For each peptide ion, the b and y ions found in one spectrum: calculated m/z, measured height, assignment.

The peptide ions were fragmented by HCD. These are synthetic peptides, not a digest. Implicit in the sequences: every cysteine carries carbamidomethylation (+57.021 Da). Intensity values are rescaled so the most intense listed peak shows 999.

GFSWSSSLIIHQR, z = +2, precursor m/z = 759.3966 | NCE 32
175.119,120 [y1]
205.097,200 [b2]
292.129,180 [b3]
303.178,190 [y2]
433.764,20 [y7(2+)]
440.236,470 [y3]
477.280,40 [y8(2+)]
478.208,20 [b4]
520.796,100 [y9(2+)]
553.320,480 [y4]
565.241,20 [b5]
613.836,100 [y10(2+)]
657.352,160 [y11(2+)]
666.405,370 [y5]
730.886,20 [y12(2+)]
779.489,230 [y6]
852.389,10 [b8]
866.521,340 [y7]
953.553,589 [y8]
1040.585,999 [y9]
1215.616,20 [b11]
1226.664,170 [y10]
1313.696,140 [y11]

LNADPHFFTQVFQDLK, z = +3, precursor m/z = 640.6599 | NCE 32
147.113,200 [y1]
228.134,589 [b2]
252.145,10 [y4(2+)]
260.197,490 [y2]
299.171,90 [b3]
324.659,20 [b6(2+)]
325.679,20 [y5(2+)]
375.224,190 [y3]
414.198,110 [b4]
503.282,190 [y4]
522.251,20 [b9(2+)]
586.280,20 [b10(2+)]
648.310,40 [b6]
650.351,559 [y5]
705.364,300 [y11(2+)]
749.419,340 [y6]
753.891,999 [y12(2+)]
795.378,30 [b7]
811.404,20 [y13(2+)]
846.923,100 [y14(2+)]
877.478,100 [y7]
887.433,30 [b15(2+)]
903.944,240 [y15(2+)]
942.447,20 [b8]
978.525,220 [y8]
1043.495,50 [b9]
1125.594,290 [y9]
1171.553,30 [b10]
1270.621,20 [b11]
1272.662,360 [y10]
1409.721,30 [y11]
1506.774,30 [y12]

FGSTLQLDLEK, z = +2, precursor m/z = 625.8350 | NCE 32
147.113,240 [y1]
205.097,709 [b2]
276.155,140 [y2]
292.129,200 [b3]
373.208,10 [y6(2+)]
389.239,250 [y3]
393.177,50 [b4]
429.750,70 [y7(2+)]
480.274,20 [y8(2+)]
504.266,370 [y4]
523.790,10 [y9(2+)]
617.350,579 [y5]
634.320,20 [b6]
745.409,999 [y6]
747.404,40 [b7]
858.493,589 [y7]
862.430,20 [b8]
959.541,340 [y8]
1046.573,340 [y9]
1103.594,470 [y10]